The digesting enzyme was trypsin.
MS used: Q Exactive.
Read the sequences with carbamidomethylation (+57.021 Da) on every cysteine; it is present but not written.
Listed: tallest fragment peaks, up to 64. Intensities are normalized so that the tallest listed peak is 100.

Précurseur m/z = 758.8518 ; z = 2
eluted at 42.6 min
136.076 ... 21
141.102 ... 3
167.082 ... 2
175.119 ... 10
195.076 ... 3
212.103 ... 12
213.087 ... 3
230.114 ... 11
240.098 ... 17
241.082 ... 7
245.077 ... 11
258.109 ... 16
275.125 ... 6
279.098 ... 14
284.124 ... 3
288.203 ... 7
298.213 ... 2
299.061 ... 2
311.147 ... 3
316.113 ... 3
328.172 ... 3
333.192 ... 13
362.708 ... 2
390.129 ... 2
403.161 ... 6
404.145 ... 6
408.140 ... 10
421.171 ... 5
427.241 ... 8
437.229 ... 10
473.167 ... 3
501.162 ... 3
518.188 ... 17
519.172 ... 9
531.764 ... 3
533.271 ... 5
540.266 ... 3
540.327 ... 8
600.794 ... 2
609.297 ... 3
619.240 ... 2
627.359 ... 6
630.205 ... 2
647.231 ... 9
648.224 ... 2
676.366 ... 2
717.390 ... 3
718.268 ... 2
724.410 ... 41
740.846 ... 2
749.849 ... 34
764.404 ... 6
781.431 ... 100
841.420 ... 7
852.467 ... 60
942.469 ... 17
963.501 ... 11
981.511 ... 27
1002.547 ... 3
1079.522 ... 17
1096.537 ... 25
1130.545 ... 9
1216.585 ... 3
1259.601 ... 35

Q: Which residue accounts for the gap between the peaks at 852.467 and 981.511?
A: Gap of 129.044 observed, consistent with residue mass 129.043 for glutamate (E).

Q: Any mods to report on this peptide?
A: Reportable modification: yes; oxidation on H12.

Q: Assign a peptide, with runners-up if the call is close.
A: QEYDEAGPSIVH[Oxidation]R
Conf.: high
Alternatives: n/a

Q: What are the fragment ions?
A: {"136.076": "Imm-Y", "175.119": "y1", "230.114": "a2", "240.098": "b2-H2O", "241.082": "b2-NH3", "245.077": "int DE", "258.109": "b2", "279.098": "int YD", "311.147": "y2-NH3", "316.113": "int DEA", "328.172": "y2", "362.708": "y6++", "390.129": "int EYD-H2O", "403.161": "b3-H2O", "404.145": "b3-NH3", "408.140": "int EYD", "421.171": "b3", "427.241": "y3", "518.188": "b4-H2O", "519.172": "b4-NH3", "540.327": "y4", "627.359": "y5", "647.231": "b5-H2O", "718.268": "b6-H2O", "724.410": "y6", "749.849": "parent-H2O++", "764.404": "y7-NH3", "781.431": "y7", "852.467": "y8", "963.501": "y9-H2O", "981.511": "y9", "1096.537": "y10", "1259.601": "y11"}

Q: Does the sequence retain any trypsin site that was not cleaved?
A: Missed sites: 0.

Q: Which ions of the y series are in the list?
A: y1, y2, y3, y4, y5, y6, y7, y8, y9, y10 and y11.

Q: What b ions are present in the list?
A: b2 and b3.